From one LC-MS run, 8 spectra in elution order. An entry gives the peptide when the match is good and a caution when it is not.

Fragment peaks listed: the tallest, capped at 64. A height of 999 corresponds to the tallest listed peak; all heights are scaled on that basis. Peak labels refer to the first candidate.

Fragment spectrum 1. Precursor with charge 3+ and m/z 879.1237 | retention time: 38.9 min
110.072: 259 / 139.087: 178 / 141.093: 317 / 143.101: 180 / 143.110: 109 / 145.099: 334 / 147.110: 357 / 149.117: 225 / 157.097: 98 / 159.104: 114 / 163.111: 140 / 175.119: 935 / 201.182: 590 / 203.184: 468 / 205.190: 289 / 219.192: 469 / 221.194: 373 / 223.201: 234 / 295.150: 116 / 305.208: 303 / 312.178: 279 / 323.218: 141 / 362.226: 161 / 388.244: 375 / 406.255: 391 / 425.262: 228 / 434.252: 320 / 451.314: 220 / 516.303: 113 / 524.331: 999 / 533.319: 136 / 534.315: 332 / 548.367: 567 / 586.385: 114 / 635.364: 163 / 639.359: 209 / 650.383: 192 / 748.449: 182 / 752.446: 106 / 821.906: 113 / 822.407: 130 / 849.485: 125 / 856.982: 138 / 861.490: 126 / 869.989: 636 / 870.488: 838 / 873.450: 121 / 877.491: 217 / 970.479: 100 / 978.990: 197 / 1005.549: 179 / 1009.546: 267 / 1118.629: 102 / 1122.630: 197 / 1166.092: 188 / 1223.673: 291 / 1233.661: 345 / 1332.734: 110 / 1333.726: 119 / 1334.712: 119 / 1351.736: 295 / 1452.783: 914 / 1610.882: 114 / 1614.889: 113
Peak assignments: {"548.367": "y2", "406.255": "a1", "434.252": "b1", "305.208": "tag ion", "451.314": "y1", "1005.549": "b6-17", "533.319": "b2", "822.407": "b12^2+i", "873.450": "prec-17^3", "821.906": "b12^2", "970.479": "y15^2"}
Best candidate: [iTRAQ8plex]-EVYLGREEGMSSISNMPK[iTRAQ8plex]
Match probability: 80%
Other candidates: other 20%

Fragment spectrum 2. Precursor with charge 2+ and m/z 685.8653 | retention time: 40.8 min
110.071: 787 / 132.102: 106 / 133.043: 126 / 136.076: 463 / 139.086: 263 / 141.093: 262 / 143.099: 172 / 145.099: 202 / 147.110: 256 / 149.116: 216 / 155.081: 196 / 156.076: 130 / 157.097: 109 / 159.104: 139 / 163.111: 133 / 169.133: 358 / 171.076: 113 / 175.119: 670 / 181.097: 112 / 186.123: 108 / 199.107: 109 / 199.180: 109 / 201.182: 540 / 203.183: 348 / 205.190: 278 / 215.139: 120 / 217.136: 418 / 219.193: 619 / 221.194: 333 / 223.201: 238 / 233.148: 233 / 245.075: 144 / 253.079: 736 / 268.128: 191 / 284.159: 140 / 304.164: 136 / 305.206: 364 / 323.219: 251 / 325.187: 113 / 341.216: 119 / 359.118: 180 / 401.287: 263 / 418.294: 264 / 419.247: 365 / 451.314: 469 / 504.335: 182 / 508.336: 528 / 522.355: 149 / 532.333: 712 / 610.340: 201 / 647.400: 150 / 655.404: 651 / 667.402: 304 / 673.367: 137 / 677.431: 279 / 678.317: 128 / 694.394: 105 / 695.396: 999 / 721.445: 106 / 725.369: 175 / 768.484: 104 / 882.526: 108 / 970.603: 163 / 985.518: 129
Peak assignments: {"655.404": "y3", "508.336": "y2", "451.314": "y1", "217.136": "a2", "882.526": "y5", "768.484": "y4"}
Best candidate: IMDENLFGK[iTRAQ8plex]
Match probability: 90%
Other candidates: none

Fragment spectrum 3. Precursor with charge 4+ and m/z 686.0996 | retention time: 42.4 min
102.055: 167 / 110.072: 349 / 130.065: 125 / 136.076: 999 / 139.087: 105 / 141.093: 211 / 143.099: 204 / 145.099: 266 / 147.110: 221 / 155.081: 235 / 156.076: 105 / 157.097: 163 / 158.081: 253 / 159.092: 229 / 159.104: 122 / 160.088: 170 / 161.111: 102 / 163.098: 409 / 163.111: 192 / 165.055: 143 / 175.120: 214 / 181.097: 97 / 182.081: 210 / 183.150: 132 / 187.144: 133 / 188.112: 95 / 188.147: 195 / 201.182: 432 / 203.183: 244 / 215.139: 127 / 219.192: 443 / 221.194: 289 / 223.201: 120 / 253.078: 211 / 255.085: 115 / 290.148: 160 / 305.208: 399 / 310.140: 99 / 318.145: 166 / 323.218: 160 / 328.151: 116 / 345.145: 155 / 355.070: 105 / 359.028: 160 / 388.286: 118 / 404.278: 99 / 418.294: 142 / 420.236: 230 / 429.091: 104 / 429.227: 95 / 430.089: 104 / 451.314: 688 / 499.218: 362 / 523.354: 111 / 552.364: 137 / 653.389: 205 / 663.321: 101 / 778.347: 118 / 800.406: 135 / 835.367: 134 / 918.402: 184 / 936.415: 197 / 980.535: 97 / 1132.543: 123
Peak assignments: {"136.076": "imm Y", "499.218": "y4", "420.236": "b1", "182.081": "y1", "653.389": "internal GYK[iTRAQ8plex]", "936.415": "b6", "918.402": "b6-18", "102.055": "imm E", "318.145": "internal PGY", "345.145": "y2", "835.367": "b5", "1132.543": "b8-18", "778.347": "b4", "328.151": "internal PTE", "663.321": "b3", "310.140": "internal PTE-18"}
Best candidate: [iTRAQ8plex]-DNEDGTLTIGYK[iTRAQ8plex]PTEPGYY
Match probability: 90%
Other candidates: none

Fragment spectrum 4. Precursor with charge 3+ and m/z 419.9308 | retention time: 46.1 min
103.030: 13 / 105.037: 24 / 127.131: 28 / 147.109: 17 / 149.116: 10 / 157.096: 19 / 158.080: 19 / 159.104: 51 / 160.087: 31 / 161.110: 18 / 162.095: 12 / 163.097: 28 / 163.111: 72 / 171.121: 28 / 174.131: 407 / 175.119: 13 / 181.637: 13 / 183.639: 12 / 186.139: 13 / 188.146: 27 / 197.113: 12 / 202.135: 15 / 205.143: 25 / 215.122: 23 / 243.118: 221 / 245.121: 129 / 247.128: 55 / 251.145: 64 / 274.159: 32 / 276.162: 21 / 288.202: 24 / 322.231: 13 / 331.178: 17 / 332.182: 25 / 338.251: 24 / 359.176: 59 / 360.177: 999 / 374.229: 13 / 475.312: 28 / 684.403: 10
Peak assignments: {"475.312": "b2", "288.202": "y2", "175.119": "y1", "684.403": "y6"}
Best candidate: [iTRAQ8plex]-LGVPALDIR
Match probability: 35%
Other candidates: other 65%

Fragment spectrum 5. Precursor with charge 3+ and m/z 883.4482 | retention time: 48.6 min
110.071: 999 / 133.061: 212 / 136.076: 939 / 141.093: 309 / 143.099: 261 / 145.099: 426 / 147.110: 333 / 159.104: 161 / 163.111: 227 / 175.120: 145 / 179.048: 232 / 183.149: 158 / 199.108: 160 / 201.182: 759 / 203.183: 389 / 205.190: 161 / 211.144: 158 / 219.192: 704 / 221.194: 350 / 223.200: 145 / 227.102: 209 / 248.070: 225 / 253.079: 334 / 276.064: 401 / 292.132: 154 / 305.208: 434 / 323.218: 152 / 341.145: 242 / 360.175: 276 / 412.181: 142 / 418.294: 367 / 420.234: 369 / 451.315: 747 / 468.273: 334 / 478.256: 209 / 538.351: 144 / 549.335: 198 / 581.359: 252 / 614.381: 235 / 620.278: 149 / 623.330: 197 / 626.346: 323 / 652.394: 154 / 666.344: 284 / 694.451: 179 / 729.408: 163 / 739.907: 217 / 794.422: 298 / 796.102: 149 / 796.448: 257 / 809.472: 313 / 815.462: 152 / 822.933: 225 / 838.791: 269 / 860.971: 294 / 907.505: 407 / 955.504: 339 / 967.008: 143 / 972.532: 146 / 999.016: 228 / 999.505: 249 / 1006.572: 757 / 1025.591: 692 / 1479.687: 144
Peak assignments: {"136.076": "imm Y", "451.315": "y1", "955.504": "y5", "468.273": "b1", "809.472": "b4", "581.359": "b2", "341.145": "internal NPE", "614.381": "y2", "478.256": "y5^2", "694.451": "b3", "729.408": "y3", "972.532": "b5", "1479.687": "b10"}
Best candidate: [iTRAQ8plex]-YIIDYYDGGDVNPEDYK[iTRAQ8plex] at M+1
Match probability: 85%
Other candidates: other 15%

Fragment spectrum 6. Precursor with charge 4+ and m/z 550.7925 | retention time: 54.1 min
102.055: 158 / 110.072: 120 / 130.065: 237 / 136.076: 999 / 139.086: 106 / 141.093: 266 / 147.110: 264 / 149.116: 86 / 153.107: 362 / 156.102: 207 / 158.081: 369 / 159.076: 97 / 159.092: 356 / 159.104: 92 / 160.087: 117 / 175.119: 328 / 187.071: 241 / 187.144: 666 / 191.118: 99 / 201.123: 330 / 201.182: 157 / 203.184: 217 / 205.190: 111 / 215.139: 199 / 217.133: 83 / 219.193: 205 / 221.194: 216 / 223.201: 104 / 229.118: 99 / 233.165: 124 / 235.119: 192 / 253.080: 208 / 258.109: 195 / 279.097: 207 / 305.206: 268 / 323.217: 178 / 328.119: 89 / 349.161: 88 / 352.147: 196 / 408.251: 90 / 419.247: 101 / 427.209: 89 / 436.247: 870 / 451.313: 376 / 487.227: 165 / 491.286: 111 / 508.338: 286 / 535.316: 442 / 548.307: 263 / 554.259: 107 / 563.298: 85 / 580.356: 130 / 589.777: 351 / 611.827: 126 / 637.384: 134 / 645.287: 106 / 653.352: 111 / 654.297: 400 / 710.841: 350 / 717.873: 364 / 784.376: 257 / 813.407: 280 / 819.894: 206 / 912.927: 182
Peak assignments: {"451.313": "y1", "159.092": "imm W", "548.307": "b2", "102.055": "imm E", "580.356": "y2", "611.827": "y7^2", "110.072": "imm H", "491.286": "b1", "563.298": "y6^2"}
Best candidate: [iTRAQ8plex]-WGPFWPHNFFEK[iTRAQ8plex]
Match probability: 75%
Other candidates: other 25%

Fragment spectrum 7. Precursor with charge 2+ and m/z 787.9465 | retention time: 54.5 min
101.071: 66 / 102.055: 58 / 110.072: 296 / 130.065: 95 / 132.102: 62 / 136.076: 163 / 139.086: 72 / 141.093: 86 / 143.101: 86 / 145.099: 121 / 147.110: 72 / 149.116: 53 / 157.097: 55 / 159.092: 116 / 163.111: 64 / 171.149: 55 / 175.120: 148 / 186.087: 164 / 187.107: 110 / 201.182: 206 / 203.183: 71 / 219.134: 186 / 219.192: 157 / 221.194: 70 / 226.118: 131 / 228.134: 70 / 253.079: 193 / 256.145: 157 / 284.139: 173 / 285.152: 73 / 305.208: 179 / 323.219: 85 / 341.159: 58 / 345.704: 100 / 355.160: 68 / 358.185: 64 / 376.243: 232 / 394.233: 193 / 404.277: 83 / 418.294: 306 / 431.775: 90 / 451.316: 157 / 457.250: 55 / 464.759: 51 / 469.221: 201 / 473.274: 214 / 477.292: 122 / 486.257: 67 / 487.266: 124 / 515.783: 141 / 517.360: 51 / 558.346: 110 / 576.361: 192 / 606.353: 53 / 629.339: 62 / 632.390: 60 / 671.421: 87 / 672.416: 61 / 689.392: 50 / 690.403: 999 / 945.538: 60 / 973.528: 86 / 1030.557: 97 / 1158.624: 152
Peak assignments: {"690.403": "b4", "376.243": "b1", "576.361": "b3", "219.134": "y2", "305.208": "tag ion", "1158.624": "b8", "477.292": "b2", "159.092": "imm W", "558.346": "b3-18", "1030.557": "b7", "973.528": "b6", "285.152": "internal GQV", "101.071": "imm Q", "132.102": "y1", "945.538": "a6", "341.159": "internal PWG"}
Best candidate: [iTRAQ8plex]-ATVNPWGQVVSL
Match probability: 99%
Other candidates: none

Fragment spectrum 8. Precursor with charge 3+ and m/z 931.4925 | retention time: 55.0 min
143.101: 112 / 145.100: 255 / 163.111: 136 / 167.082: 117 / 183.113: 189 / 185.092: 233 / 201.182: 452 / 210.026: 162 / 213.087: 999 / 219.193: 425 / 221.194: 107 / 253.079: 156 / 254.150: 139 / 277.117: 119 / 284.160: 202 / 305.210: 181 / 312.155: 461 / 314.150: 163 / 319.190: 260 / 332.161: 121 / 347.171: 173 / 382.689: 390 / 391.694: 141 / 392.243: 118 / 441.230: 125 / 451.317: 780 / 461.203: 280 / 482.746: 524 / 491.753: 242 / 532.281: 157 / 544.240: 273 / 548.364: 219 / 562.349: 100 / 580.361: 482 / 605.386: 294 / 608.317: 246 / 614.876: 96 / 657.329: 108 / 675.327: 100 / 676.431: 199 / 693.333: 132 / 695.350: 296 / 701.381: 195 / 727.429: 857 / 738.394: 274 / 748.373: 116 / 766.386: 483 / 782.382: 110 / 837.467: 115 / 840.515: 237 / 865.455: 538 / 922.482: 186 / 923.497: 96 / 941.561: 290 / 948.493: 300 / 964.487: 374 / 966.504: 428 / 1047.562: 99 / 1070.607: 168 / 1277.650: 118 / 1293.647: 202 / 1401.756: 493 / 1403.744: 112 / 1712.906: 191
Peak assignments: none
Best candidate: no peptide assigned

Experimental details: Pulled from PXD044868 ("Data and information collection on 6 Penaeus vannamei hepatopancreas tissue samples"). The sample comes from Penaeus vannamei. Digested with trypsin. Data acquired on Q Exactive HF.